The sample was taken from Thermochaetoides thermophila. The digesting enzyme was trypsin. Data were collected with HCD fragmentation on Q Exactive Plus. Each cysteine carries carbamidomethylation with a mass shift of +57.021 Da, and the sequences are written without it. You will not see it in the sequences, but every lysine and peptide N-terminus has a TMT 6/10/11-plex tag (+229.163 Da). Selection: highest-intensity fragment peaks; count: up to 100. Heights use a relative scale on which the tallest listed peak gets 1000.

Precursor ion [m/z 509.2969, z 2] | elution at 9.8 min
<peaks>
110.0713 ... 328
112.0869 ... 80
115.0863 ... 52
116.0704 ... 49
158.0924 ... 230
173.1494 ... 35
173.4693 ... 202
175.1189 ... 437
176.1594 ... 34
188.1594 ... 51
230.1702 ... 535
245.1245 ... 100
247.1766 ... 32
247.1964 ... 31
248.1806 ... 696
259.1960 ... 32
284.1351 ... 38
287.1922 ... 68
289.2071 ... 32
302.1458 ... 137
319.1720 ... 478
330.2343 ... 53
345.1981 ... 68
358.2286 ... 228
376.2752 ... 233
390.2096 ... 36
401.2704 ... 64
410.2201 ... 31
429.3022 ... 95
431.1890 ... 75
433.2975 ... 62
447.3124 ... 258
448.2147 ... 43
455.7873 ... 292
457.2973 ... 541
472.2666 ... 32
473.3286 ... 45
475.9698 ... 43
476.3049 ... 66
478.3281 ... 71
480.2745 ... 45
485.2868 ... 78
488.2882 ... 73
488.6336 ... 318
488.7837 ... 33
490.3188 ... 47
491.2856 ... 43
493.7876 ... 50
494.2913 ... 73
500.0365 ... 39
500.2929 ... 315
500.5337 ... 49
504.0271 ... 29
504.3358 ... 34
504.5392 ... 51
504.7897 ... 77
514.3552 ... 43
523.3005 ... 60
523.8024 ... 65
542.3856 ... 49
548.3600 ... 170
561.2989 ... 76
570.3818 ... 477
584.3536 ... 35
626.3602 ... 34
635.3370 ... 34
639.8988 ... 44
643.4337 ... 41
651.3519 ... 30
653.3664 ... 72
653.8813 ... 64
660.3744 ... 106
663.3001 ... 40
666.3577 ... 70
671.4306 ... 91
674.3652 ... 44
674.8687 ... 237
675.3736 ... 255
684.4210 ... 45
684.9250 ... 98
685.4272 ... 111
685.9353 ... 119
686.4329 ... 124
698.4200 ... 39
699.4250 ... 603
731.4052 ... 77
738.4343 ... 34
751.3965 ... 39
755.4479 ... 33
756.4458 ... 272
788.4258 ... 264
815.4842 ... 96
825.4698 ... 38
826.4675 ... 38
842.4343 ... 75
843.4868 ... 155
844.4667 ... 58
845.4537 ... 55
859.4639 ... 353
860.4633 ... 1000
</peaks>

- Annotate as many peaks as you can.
  175.1189: y1 +R
319.1720: y3 +GS
448.2147: y4 +E
561.2989: y5 +I
660.3744: y6 +V
731.4052: y7 +A
287.1922: b1 +G
358.2286: b2 +A
457.2973: b3 +V
570.3818: b4 +I
699.4250: b5 +E
756.4458: b6 +G
158.0924: y1-NH3
245.1245: y2-NH3
302.1458: y3-NH3
431.1890: y4-NH3
738.4343: b6-H2O
825.4698: b7-H2O
259.1960: a1
330.2343: a2
429.3022: a3
542.3856: a4
671.4306: a5
500.2929: p-H2O++
112.0869: imm R-NH3
230.1702: whole tag
826.4675: b7-H2O 13C

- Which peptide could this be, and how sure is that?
    GAVIEGSR 0.99